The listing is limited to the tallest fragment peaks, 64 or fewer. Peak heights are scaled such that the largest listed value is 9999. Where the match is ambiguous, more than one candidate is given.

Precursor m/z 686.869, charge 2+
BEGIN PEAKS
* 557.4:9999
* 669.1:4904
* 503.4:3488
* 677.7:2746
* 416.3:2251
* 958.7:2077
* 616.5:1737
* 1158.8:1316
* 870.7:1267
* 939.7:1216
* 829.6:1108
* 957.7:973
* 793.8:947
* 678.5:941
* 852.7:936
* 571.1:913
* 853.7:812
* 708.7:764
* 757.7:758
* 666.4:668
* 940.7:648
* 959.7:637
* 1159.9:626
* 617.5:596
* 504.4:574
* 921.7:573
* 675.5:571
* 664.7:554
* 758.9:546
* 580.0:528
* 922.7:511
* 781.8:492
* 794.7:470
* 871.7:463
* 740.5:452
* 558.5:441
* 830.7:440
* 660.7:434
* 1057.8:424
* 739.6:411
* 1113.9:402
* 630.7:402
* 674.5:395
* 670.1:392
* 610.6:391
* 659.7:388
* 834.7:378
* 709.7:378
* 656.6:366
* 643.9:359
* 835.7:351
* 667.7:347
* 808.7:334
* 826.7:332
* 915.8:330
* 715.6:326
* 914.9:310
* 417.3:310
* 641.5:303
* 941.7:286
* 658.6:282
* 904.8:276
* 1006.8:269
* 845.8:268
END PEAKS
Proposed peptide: ITTVENVLSPGDK (prob. 99%)
Calculated mass: 1371.7246 Da | Neutral mass: 1371.723 Da | Residues whose order the peaks leave open: I1-T2, P10-K13
Labelled peaks: 503.4 = y5 | 416.3 = y4 | 958.7 = y9 | 616.5 = y6 | 1158.8 = y11 | 870.7 = b8 | 939.7 = b9-H2O | 829.6 = y8 | 957.7 = b9 | 852.7 = b8-H2O | 571.1 = y11-H2O++ | 757.7 = b7 | 959.7 = y9 isotope | 1159.9 = y11 isotope | 617.5 = y6 isotope | 504.4 = y5 isotope | 871.7 = b8 isotope | 740.5 = b7-NH3 | 830.7 = y8 isotope | 1057.8 = y10 | 739.6 = b7-H2O | 715.6 = y7 | 417.3 = y4 isotope | 641.5 = b6-NH3 | 658.6 = b6

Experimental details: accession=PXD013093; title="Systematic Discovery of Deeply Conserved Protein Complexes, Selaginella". The sample originates from Selaginella moellendorffii. Proteins were subjected to digestion with trypsin. Spectra from Orbitrap Fusion Lumos. MS2 resolution: low (0.5 m/z tolerance).